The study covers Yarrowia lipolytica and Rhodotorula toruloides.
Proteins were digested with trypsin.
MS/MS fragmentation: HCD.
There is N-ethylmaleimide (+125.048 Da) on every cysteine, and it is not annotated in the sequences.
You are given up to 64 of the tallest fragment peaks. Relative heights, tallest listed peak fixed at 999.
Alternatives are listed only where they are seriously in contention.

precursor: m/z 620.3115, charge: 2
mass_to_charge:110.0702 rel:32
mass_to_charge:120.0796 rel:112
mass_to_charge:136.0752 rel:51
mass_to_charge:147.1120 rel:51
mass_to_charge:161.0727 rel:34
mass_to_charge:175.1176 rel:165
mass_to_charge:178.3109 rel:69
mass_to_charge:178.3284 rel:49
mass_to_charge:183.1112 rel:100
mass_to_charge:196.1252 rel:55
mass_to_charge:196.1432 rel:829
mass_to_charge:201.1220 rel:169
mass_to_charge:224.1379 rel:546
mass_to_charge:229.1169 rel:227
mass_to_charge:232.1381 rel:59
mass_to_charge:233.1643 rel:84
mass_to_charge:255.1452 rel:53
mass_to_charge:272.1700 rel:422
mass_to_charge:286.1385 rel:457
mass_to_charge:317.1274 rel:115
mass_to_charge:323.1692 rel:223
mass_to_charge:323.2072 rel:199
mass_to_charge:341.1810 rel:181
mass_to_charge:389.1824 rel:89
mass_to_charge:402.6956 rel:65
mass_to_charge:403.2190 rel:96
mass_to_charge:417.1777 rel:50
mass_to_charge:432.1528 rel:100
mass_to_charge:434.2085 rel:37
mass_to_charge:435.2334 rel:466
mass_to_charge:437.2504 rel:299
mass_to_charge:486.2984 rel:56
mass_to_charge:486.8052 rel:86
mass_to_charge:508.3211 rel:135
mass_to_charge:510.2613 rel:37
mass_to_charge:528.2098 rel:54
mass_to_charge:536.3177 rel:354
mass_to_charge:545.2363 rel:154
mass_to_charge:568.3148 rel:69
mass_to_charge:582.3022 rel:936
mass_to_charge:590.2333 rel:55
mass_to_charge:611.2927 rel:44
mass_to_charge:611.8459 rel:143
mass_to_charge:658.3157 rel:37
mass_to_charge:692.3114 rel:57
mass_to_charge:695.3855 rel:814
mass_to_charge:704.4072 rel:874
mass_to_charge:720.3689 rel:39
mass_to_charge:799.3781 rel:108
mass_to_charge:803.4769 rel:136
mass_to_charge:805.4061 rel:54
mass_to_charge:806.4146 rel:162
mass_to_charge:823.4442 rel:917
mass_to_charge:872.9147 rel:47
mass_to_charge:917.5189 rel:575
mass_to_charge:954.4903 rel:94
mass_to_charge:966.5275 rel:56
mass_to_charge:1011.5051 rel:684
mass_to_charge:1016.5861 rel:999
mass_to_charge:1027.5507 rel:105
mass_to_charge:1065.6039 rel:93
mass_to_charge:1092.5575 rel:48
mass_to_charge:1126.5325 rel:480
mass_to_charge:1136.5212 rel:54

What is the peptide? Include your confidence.
1. LDGMQIFYPR [firm]

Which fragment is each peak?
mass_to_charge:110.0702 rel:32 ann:?
mass_to_charge:120.0796 rel:112 ann:imm F
mass_to_charge:136.0752 rel:51 ann:imm Y
mass_to_charge:147.1120 rel:51 ann:?
mass_to_charge:161.0727 rel:34 ann:?
mass_to_charge:175.1176 rel:165 ann:y1
mass_to_charge:178.3109 rel:69 ann:?
mass_to_charge:178.3284 rel:49 ann:?
mass_to_charge:183.1112 rel:100 ann:?
mass_to_charge:196.1252 rel:55 ann:?
mass_to_charge:196.1432 rel:829 ann:?
mass_to_charge:201.1220 rel:169 ann:a2
mass_to_charge:224.1379 rel:546 ann:?
mass_to_charge:229.1169 rel:227 ann:b2
mass_to_charge:232.1381 rel:59 ann:?
mass_to_charge:233.1643 rel:84 ann:?
mass_to_charge:255.1452 rel:53 ann:y2-NH3
mass_to_charge:272.1700 rel:422 ann:y2
mass_to_charge:286.1385 rel:457 ann:b3
mass_to_charge:317.1274 rel:115 ann:int. GMQ
mass_to_charge:323.1692 rel:223 ann:?
mass_to_charge:323.2072 rel:199 ann:?
mass_to_charge:341.1810 rel:181 ann:?
mass_to_charge:389.1824 rel:89 ann:a4
mass_to_charge:402.6956 rel:65 ann:?
mass_to_charge:403.2190 rel:96 ann:?
mass_to_charge:417.1777 rel:50 ann:b4
mass_to_charge:432.1528 rel:100 ann:int. DGMQ
mass_to_charge:434.2085 rel:37 ann:?
mass_to_charge:435.2334 rel:466 ann:y3
mass_to_charge:437.2504 rel:299 ann:?
mass_to_charge:486.2984 rel:56 ann:?
mass_to_charge:486.8052 rel:86 ann:?
mass_to_charge:508.3211 rel:135 ann:?
mass_to_charge:510.2613 rel:37 ann:?
mass_to_charge:528.2098 rel:54 ann:b5-NH3
mass_to_charge:536.3177 rel:354 ann:?
mass_to_charge:545.2363 rel:154 ann:b5
mass_to_charge:568.3148 rel:69 ann:?
mass_to_charge:582.3022 rel:936 ann:y4
mass_to_charge:590.2333 rel:55 ann:?
mass_to_charge:611.2927 rel:44 ann:?
mass_to_charge:611.8459 rel:143 ann:?
mass_to_charge:658.3157 rel:37 ann:b6
mass_to_charge:692.3114 rel:57 ann:?
mass_to_charge:695.3855 rel:814 ann:y5
mass_to_charge:704.4072 rel:874 ann:?
mass_to_charge:720.3689 rel:39 ann:?
mass_to_charge:799.3781 rel:108 ann:?
mass_to_charge:803.4769 rel:136 ann:?
mass_to_charge:805.4061 rel:54 ann:?
mass_to_charge:806.4146 rel:162 ann:y6-NH3
mass_to_charge:823.4442 rel:917 ann:y6
mass_to_charge:872.9147 rel:47 ann:?
mass_to_charge:917.5189 rel:575 ann:?
mass_to_charge:954.4903 rel:94 ann:y7
mass_to_charge:966.5275 rel:56 ann:?
mass_to_charge:1011.5051 rel:684 ann:y8
mass_to_charge:1016.5861 rel:999 ann:?
mass_to_charge:1027.5507 rel:105 ann:?
mass_to_charge:1065.6039 rel:93 ann:?
mass_to_charge:1092.5575 rel:48 ann:?
mass_to_charge:1126.5325 rel:480 ann:y9
mass_to_charge:1136.5212 rel:54 ann:?

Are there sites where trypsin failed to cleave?
Zero.

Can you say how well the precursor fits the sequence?
Since the calculated m/z is 620.3132, the error works out to -2.7 ppm.

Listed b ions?
b2, b3, b4, b5 and b6.